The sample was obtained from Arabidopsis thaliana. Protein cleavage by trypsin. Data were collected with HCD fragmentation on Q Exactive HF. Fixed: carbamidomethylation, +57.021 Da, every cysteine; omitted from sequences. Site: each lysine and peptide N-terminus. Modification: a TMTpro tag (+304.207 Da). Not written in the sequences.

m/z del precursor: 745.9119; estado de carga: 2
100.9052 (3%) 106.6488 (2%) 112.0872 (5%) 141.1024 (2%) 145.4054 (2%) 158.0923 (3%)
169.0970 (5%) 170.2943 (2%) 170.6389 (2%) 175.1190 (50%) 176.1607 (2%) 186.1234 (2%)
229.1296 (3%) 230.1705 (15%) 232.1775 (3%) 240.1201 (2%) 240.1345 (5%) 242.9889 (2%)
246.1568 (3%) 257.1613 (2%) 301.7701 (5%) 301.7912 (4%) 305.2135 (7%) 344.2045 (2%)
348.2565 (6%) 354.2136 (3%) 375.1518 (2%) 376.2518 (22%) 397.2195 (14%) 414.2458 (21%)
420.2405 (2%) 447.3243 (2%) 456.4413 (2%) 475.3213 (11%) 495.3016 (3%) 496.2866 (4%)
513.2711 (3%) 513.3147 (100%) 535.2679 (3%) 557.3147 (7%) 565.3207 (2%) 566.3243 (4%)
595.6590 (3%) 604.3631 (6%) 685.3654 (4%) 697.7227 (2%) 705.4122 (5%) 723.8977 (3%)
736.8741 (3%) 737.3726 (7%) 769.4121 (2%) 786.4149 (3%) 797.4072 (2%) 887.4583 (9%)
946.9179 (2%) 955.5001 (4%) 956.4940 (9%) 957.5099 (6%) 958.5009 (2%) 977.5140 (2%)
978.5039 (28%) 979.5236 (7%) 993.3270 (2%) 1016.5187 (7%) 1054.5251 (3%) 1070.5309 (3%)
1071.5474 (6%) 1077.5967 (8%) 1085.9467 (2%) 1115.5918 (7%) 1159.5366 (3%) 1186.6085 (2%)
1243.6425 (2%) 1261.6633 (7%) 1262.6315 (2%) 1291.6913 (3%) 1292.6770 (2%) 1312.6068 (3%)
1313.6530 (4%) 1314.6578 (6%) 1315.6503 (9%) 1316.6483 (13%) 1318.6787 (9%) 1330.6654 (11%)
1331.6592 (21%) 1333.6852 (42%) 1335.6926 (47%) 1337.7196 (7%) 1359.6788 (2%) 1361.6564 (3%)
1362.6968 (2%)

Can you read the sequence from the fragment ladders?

The precursor at m/z 745.9119 with charge 2+ has a neutral mass of 1489.809 Da.

y fragments, read from the C-terminus, starting with one water and one proton (19.018):
y1 175.1190: +156.1012 = R
y2 246.1568: +71.0378 = A
y4 414.2458: +168.0890 = perhaps A + P (order unknown)
y5 513.3147: +99.0689 = V
y7 685.3654: +172.0507 = perhaps D + G (order unknown)
y8 786.4149: +101.0495 = T
y9 887.4583: +101.0434 = T
What remains between the final y ion and the whole peptide (MH+)? 603.36 = perhaps L/I + W, after taking off the terminal +304.21 (order unknown)

b ions in order from the N-terminus, measured from a proton (1.007):
b1 376.2518: +375.2445 = A with the terminal +304.21
b2 475.3213: +99.0695 = V
b3 604.3631: +129.0418 = E
b4 705.4122: +101.0491 = T
b? 978.5039: +273.0917 = perhaps S + W (order unknown)

Partial sequence: AVETT<gap 172.0507>V<gap 168.0890>AR.

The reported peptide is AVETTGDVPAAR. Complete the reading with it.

172.0507 = GD (calculated 172.048)
168.0890 = PA (calculated 168.090)
Total: 1489.806 Da calculated, 1489.809 Da from the precursor.

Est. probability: 99%
Assigned peaks:
R-NH3 immonium 112.09
PA-CO internal 141.10
y1-NH3 158.09
PA internal 169.10
y1 175.12
y2-NH3 229.13
PAA internal 240.13
y2 246.16
cleaved tag 305.21
a1 348.26
TTGD internal 375.15
b1 376.25
y4-NH3 397.22
y4 414.25
a2 447.32
b2 475.32
y5-NH3 496.29
y5 513.31
b3 604.36
y7 685.37
b4 705.41
y8 786.41
y9 887.46
b7 978.50